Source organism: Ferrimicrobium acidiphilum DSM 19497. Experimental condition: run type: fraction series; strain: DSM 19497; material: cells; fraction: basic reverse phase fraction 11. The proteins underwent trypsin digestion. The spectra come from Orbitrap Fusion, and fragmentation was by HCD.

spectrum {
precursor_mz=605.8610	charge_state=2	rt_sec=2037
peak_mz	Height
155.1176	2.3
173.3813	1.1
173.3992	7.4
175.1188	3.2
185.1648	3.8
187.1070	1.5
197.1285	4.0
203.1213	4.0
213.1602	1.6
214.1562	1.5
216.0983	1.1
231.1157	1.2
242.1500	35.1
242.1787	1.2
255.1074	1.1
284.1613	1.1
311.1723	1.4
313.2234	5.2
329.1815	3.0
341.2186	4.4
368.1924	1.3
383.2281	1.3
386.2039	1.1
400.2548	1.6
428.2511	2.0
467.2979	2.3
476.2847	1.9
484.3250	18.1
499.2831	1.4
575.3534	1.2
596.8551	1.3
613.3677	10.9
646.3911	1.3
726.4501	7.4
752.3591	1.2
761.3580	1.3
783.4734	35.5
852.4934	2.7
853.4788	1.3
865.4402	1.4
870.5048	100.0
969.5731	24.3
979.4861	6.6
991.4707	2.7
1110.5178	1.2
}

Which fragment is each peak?
y1 +R (175.12); y4 +PLV (484.33); y5 +E (613.37); y6 +L (726.45); y7 +G (783.47); y8 +S (870.50); y9 +V (969.57); b3 +GAL (242.15); b4 +V (341.22); b5 +S (428.25); y4-NH3 (467.30); y8-H2O (852.49); y8-NH3 (853.48); y9-H2O^2 (476.28); a3 (214.16); a4 (313.22); a5 (400.25); prec-H2O^2 (596.86); int LV-CO (185.16); int VS (187.11); int LV (213.16)

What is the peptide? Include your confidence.
GALVSGLEPLVR
Assignment confidence: 0.99
Likely interfering peptide: VMNLDRFDLS (2+), giving b2 (231.12); y6 (752.36); y7 (865.44); y8 (979.49); b8 (991.47)